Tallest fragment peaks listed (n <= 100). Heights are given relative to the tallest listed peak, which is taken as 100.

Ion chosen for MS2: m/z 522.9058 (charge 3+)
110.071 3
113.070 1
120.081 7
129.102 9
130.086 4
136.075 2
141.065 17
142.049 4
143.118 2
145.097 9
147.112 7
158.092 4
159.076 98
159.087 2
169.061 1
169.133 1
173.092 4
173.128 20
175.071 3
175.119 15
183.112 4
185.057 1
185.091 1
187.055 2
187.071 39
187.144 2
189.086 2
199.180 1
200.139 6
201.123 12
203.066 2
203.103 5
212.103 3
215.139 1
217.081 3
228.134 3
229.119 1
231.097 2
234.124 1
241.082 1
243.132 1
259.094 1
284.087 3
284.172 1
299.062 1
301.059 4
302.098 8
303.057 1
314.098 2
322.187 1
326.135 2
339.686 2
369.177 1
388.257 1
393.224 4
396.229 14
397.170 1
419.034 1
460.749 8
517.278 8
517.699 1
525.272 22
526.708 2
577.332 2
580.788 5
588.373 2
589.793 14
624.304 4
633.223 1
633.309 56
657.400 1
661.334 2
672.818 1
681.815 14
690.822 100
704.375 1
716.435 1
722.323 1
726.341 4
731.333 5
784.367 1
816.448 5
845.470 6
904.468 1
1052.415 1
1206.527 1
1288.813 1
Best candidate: DADSEEEIREAFR (prob. 99%)
Modified residues: none
Molecular formula: C64H99N19O27
Monoisotopic mass: 1565.6958 Da
Mass error: -0.1 ppm
Intensity explained: 70%
Bond coverage: 11 of 12
Protein match: Calmodulin (TRIADDRAFT_37105, B3RJX8)
Location: 79-91
Observed mass: 1565.696 Da
Explained peaks: 690.82 y11^2; 159.08 a2; 633.31 y10^2; 187.07 b2; 525.27 y8^2; 175.12 y1; 681.82 y11-H2O^2; 589.79 y9^2; 396.23 y6^2; 302.10 b3; 460.75 y7^2; 120.08 imm F; 580.79 y9-H2O^2; 624.30 y10-H2O^2; 158.09 y1-NH3; 726.34 y12^2; 393.22 y3; 284.09 b3-H2O; 175.07 internal DS-CO; 217.08 internal SE; 231.10 internal EE-CO; 339.69 y5^2; 203.07 internal DS; 189.09 internal SE-CO; 661.33 y5-NH3; 169.06 b2-H2O; 241.08 internal EE-H2O; 322.19 y2; 243.13 internal EI; 259.09 internal EE; 185.06 internal DS-H2O; 215.14 internal EI-CO

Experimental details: Origin (species): Trichoplax sp. H2. Experimental condition: material: whole animals. Peptides were produced with trypsin as the protease. The peptide ions were fragmented by HCD; the mass spectrometer was Q Exactive.